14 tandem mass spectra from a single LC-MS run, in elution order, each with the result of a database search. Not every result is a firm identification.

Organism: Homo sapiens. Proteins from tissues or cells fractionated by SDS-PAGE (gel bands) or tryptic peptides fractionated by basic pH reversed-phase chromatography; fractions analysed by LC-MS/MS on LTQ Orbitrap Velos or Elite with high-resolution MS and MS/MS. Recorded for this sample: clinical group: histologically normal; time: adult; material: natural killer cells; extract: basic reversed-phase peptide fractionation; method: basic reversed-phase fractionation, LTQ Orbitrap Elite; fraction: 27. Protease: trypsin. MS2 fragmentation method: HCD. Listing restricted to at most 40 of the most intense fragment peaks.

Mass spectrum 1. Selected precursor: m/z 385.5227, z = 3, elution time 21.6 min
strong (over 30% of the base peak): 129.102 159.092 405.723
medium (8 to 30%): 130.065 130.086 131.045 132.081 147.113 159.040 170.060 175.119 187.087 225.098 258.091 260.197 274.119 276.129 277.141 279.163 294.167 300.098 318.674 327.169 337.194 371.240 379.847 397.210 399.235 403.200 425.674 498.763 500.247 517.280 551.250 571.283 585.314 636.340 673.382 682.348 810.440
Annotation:
y1-H2O	129.10
y1-NH3	130.09
a1	131.05
y1	147.11
b1	159.04
imm. W	159.09
internal-PC[+57.0215]	258.09
y2	260.20
internal-HR	294.17
y5^2	337.19
p-NH3^3	379.85
y6-NH3^2	397.21
y3-NH3	403.20
y6^2	405.72
y7^2	498.76
y4	517.28
internal-HRPC[+57.0215]	551.25
y5	673.38
y6	810.44
Proposed sequence: [+43.0058]-DWHRPC[+57.0215]LK
Match confidence: 99%
Intensity explained: 62%
Cleavages seen: 6 of 7
From protein: Cysteine-rich protein 1 (CRIP1, P50238)
Stretches of unproven order: P5-C6

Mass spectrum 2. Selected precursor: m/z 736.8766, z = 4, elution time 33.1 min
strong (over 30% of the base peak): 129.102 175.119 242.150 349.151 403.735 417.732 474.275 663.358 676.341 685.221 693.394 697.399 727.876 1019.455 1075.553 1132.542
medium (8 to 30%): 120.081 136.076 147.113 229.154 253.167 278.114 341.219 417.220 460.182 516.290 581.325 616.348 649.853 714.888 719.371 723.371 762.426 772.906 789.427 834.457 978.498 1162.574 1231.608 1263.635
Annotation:
imm. F	120.08
y1	175.12
b2-NH3	253.17
y3	417.22
b8^2	417.73
b9^2	474.28
y4	516.29
b11^2	581.33
b12^2	649.85
y5	663.36
b7	697.40
b13^2	723.37
y6	762.43
b14^2	772.91
b8	834.46
y8	978.50
y9	1075.55
y11	1263.64
Proposed sequence: LRPSSVGHLVDHM[+15.9949]VHTSPSEVFVNQR
Match confidence: 99%
Intensity explained: 41%
Cleavages seen: 15 of 25
From protein: Tyrosine-protein phosphatase non-receptor type 4 (PTPN4, P29074)
Stretches of unproven order: L1-G7, V10-D11, T16-S17, S19-E20, N24-Q25

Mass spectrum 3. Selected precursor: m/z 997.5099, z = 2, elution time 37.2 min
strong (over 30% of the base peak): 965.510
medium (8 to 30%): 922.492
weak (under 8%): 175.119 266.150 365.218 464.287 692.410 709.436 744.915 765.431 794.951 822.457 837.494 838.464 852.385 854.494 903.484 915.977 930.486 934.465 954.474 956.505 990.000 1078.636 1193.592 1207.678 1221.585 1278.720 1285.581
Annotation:
y1	175.12
y7-NH3	692.41
y7	709.44
y17^2	794.95
y9	837.49
y18^2	838.46
b8-CH4SO	852.39
p-CH4SO^2	965.51
y12	1078.64
y13	1207.68
b13-CH4SO	1221.59
y14	1278.72
b13	1285.58
Proposed sequence: [+42.0106]-M[+15.9949]ESGPRAELGAGAPPAVVAR
Match confidence: 90%
Intensity explained: 81%
Cleavages seen: 8 of 19
From protein: MAP7 domain-containing protein 1 (MAP7D1, Q3KQU3)
Stretches of unproven order: M1-E2, G4-R6, L9-A11, G12-A13, P14-A19

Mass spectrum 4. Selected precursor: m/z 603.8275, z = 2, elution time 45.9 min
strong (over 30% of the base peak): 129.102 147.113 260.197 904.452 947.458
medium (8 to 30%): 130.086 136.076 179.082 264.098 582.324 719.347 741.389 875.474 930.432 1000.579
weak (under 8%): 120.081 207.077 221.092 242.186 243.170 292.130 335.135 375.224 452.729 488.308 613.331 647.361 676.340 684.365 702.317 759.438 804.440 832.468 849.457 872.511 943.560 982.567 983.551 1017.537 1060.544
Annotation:
y1-H2O	129.10
y1-NH3	130.09
imm. Y	136.08
y1	147.11
a1	179.08
b1	207.08
y2-H2O	242.19
y2-NH3	243.17
y2	260.20
b2	264.10
b3	335.14
y3	375.22
y4	488.31
b6-NH3	702.32
b6	719.35
y6	759.44
b8-NH3	930.43
y8	943.56
b8	947.46
y9-H2O	982.57
y9-NH3	983.55
y9	1000.58
b9	1060.54
Proposed sequence: [+43.0058]-YGAIRDIDLK
Match confidence: 99%
Intensity explained: 77%
Cleavages seen: 8 of 9
From protein: Serine/arginine-rich splicing factor 1 (SRSF1, Q07955)
Stretches of unproven order: R5-D6

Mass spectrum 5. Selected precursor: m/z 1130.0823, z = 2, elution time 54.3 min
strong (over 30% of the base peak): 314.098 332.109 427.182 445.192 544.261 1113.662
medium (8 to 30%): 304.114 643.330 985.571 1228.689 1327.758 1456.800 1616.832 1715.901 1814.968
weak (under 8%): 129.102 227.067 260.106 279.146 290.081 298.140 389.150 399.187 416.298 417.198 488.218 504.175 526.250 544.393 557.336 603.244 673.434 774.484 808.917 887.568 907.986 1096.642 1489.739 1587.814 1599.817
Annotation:
y1-H2O	129.10
b2-H2O	227.07
internal-VC[+57.0215]	260.11
internal-C[+57.0215]E	290.08
a3	304.11
b3-H2O	314.10
b3	332.11
internal-VC[+57.0215]E	389.15
y3	416.30
a4	417.20
b4-H2O	427.18
b4	445.19
internal-VVC[+57.0215]E	488.22
internal-C[+57.0215]EVD	504.18
b5-H2O	526.25
b5	544.26
y4	544.39
y9^2	557.34
b6	643.33
y5	673.43
y6	774.48
y13^2	808.92
y7	887.57
y15^2	907.99
y9-NH3	1096.64
y9	1113.66
y10	1228.69
y11	1327.76
y12	1456.80
y13-NH3	1599.82
y13	1616.83
y14	1715.90
y15	1814.97
Proposed sequence: [+42.0106]-SDSLVVC[+57.0215]EVDPELTEKLRK
Match confidence: 99%
Intensity explained: 95%
Cleavages seen: 13 of 18
From protein: Glia maturation factor gamma (GMFG, O60234)
Stretches of unproven order: S1-S3, P11-E12, L17-K19

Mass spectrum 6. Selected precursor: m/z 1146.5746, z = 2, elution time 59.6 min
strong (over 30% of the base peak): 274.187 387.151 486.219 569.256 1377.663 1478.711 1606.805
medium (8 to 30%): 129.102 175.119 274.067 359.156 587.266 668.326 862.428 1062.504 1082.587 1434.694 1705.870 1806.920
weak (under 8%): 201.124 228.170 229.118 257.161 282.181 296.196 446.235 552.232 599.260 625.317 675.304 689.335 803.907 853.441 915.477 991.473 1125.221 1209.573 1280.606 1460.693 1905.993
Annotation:
y1	175.12
internal-VT	201.12
internal-VK	228.17
internal-DL	229.12
y2-NH3	257.16
b2	274.07
y2	274.19
a3	359.16
b3	387.15
y4	446.24
b4	486.22
b5-H2O	569.26
b5	587.27
b6-H2O	668.33
y13^2	689.34
y15^2	803.91
y16^2	853.44
y8	862.43
b8	915.48
y9	991.47
y10	1062.50
y11	1209.57
y12	1280.61
y13	1377.66
y14-H2O	1460.69
y14	1478.71
y15	1606.81
y16	1705.87
y17	1806.92
y18	1905.99
Proposed sequence: [+43.0058]-DDLVTVKTPAFAESVTEGDVR
Match confidence: 99%
Intensity explained: 89%
Cleavages seen: 15 of 20
From protein: Dihydrolipoyllysine-residue succinyltransferase component of 2-oxoglutarate dehydrogenase complex, mitochondrial (DLST, P36957)
Stretches of unproven order: D1-D2, S14-E17, G18-D19

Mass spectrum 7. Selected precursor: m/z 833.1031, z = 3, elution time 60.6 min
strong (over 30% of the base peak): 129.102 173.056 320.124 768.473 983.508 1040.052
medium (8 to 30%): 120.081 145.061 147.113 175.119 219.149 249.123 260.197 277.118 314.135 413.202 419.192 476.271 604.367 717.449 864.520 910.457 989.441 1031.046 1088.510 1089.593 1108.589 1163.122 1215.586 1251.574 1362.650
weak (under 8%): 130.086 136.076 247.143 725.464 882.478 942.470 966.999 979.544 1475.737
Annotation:
imm. F	120.08
y1-H2O	129.10
y1-NH3	130.09
a1	145.06
y1	147.11
b1	173.06
internal-FV-CO	219.15
internal-FV	247.14
y2	260.20
b2	320.12
b3	419.19
y4	476.27
y5	604.37
y6	717.45
y7	864.52
y14^2	882.48
y8	979.54
y16^2	983.51
y17-H2O^2	1031.05
y17^2	1040.05
y18^2	1089.59
y9	1108.59
y19^2	1163.12
Proposed sequence: [+43.0058]-EFVISDRKELEEDFIKSELK
Match confidence: 99%
Intensity explained: 67%
Cleavages seen: 13 of 19
From protein: Coactosin-like protein (COTL1, Q14019)
Stretches of unproven order: S5-D6, R7-E11, S17-E18

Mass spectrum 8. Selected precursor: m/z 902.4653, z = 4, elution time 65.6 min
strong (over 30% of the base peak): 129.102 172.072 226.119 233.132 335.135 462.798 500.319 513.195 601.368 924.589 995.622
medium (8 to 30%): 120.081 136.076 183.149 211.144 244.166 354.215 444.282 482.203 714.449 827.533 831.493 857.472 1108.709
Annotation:
imm. F	120.08
y1-H2O	129.10
imm. Y	136.08
b1	172.07
internal-PL-CO	183.15
internal-PL	211.14
internal-PQ	226.12
b2	335.14
internal-KPQ	354.22
y8^2	462.80
b3	482.20
y4	500.32
internal-PQDGD	513.20
y5	601.37
y6	714.45
y7	827.53
y8	924.59
y9	995.62
y10	1108.71
Proposed sequence: [+43.0058]-QYFVQWC[+57.0215]ADRNFTKPQDGDVIAPLITPQKK
Match confidence: 90%
Intensity explained: 85%
Cleavages seen: 10 of 29
From protein: Deoxynucleoside triphosphate triphosphohydrolase SAMHD1 (SAMHD1, Q9Y3Z3)
Stretches of unproven order: V4-V20, P27-K30

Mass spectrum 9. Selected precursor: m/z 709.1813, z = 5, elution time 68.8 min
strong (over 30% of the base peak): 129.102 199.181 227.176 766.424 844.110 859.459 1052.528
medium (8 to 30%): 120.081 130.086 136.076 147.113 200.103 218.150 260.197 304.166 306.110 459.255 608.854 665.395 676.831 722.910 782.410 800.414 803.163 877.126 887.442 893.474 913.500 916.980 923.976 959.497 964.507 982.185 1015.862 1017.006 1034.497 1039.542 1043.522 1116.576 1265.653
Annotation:
y1-H2O	129.10
y1-NH3	130.09
y1	147.11
a2	199.18
internal-AQ	200.10
y2	218.15
b2	227.18
y11^2	608.85
y12^2	665.40
y13^2	722.91
y14^2	766.42
y22^3	782.41
b8	800.41
y24^3	844.11
y16^2	859.46
y25^3	877.13
b9	913.50
y17^2	923.98
y18^2	959.50
y28^3	982.19
y29^3	1015.86
y19^2	1017.01
y30^3	1039.54
y20-H2O^2	1043.52
y20^2	1052.53
y21^2	1116.58
y24^2	1265.65
Proposed sequence: ILAQATSDLVNAIKADAEGESDLENSRKLLSAAK
Match confidence: 99%
Intensity explained: 78%
Cleavages seen: 20 of 33
From protein: Talin-1 (TLN1, Q9Y490)
Stretches of unproven order: A3-Q4, S7-D8, N11-A12, G19-E20, E24-A32

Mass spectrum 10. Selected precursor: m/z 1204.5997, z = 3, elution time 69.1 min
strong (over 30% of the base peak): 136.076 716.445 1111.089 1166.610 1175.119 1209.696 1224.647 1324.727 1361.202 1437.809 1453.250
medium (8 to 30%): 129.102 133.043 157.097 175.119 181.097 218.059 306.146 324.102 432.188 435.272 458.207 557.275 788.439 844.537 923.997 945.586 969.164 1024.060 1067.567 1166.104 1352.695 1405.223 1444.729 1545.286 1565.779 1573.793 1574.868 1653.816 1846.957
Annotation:
imm. C(cam)	133.04
imm. Y	136.08
y1	175.12
internal-C[+57.0215]G	218.06
b2	306.15
internal-YC[+57.0215]	324.10
y3	435.27
internal-PSC[+57.0215]L	458.21
internal-PSC[+57.0215]LV	557.28
y6	716.45
y7	844.54
y16^2	924.00
y8	945.59
y18^2	1024.06
y19^2	1067.57
y20^2	1111.09
y21-H2O^2	1166.10
y21-NH3^2	1166.61
y21^2	1175.12
y10	1209.70
y22^2	1224.65
y11	1324.73
y24-NH3^2	1352.70
y24^2	1361.20
y12	1437.81
y26-NH3^2	1444.73
y26^2	1453.25
y28^2	1545.29
y29^2	1573.79
y13	1574.87
y30^2	1653.82
Proposed sequence: [+43.0058]-VYC[+57.0215]GPSPSC[+57.0215]LVQSSSLSNAHIDYTTKPAIIFR
Match confidence: 99%
Intensity explained: 87%
Cleavages seen: 20 of 31
From protein: Host cell factor 1 (HCFC1, P51610)
Stretches of unproven order: V1-Y2, P5-S6, P7-S8, C9-L10, S15-L16, S17-A19, Y23-T24, P27-I29, I30-F31

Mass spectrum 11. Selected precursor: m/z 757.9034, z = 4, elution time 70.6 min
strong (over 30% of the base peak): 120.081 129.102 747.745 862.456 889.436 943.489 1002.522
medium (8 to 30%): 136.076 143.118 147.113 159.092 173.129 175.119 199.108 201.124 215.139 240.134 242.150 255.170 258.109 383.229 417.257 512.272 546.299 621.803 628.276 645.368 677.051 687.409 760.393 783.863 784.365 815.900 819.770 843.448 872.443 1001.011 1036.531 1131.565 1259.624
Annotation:
imm. W	159.09
a2	173.13
y1	175.12
b2	201.12
internal-TL	215.14
b3-H2O	240.13
y18^3	677.05
y12^2	687.41
y20^3	747.75
y22^3	819.77
y23^3	843.45
y24^3	862.46
y26^3	943.49
Proposed sequence: VTGWGATDPDSLRPSDTLREVTVTVLSR
Match confidence: 90%
Intensity explained: 44%
Cleavages seen: 8 of 27
From protein: Granzyme K (GZMK, P49863)
Stretches of unproven order: V1-T2, G3-W4, T7-D8, P9-D10, S11-D16, T17-S27

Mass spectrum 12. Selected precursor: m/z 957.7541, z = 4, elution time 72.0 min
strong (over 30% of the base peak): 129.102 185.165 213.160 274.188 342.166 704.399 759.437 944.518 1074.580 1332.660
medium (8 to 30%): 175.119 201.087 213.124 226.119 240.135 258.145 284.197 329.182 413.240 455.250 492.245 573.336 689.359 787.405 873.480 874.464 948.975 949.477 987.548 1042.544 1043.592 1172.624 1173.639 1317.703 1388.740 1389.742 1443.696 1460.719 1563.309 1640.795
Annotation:
y1	175.12
a2	185.17
internal-AE	201.09
b2	213.16
internal-PQ	226.12
internal-EK-H2O	240.14
internal-EK	258.15
y2	274.19
b3	284.20
internal-AEK	329.18
b4	413.24
internal-AEKY	492.25
y5	573.34
b6	704.40
y7	759.44
y8	874.46
y9	987.55
b18^2	1042.54
y10	1074.58
y11	1173.64
y13	1317.70
y14	1388.74
y14+i	1389.74
Proposed sequence: VIAEKYPQLTGFHSDLHFLDKAGSVSLDSVLADVR
Match confidence: 90%
Intensity explained: 62%
Cleavages seen: 15 of 34
From protein: Formin-like protein 1 (FMNL1, O95466)
Stretches of unproven order: V1-I2, K5-Y6, P7-F18, L19-K21, G23-S24, S29-V30, L31-D33

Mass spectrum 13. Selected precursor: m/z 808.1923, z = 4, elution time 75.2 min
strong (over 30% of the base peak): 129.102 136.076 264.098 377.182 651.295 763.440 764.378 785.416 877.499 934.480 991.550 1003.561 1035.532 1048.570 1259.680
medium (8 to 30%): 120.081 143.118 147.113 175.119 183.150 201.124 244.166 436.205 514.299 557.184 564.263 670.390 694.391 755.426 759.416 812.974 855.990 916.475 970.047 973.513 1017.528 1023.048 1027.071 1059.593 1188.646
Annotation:
y1-H2O	129.10
y1	147.11
internal-VT	201.12
y4	436.21
y5	564.26
y6	651.30
b13^2	763.44
y7	764.38
b14^2	812.97
b15^2	877.50
y9-H2O	916.48
y9	934.48
y18^2	973.51
b17^2	991.55
y10-H2O	1017.53
y10	1035.53
b18^2	1048.57
Proposed sequence: [+43.0058]-VRTELADKVTKLQVELDNVTGLLSQSDSK
Match confidence: 45%
Other candidates: VRTELADKVTK[+43.0058]LQVELDNVTGLLSQSDSK 25%; VRTELADK[+43.0058]VTKLQVELDNVTGLLSQSDSK 20%
The fragments leave the site open.
From protein: Myosin-9 (MYH9, P35579)

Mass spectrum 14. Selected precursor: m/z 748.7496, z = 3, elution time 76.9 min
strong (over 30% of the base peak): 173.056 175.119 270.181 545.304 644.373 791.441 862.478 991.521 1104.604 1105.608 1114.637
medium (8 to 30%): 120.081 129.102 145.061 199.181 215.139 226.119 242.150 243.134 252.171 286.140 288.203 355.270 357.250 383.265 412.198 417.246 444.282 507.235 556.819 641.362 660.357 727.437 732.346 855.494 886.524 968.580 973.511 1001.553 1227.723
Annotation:
imm. F	120.08
a1	145.06
b1	173.06
y1	175.12
internal-EI-CO	215.14
internal-LQ	242.15
internal-EI	243.13
b2	286.14
y2	288.20
y3	417.25
y4	545.30
b5	641.36
y5	644.37
y6	791.44
y7	862.48
y8-H2O	973.51
y8	991.52
y9	1104.60
y9+i	1105.61
Proposed sequence: [+43.0058]-ELQKVKEEIIEAFVQELR
Match confidence: 99%
Intensity explained: 66%
Cleavages seen: 12 of 17
From protein: Vasodilator-stimulated phosphoprotein (VASP, P50552)
Stretches of unproven order: Q3-V5, K6-I9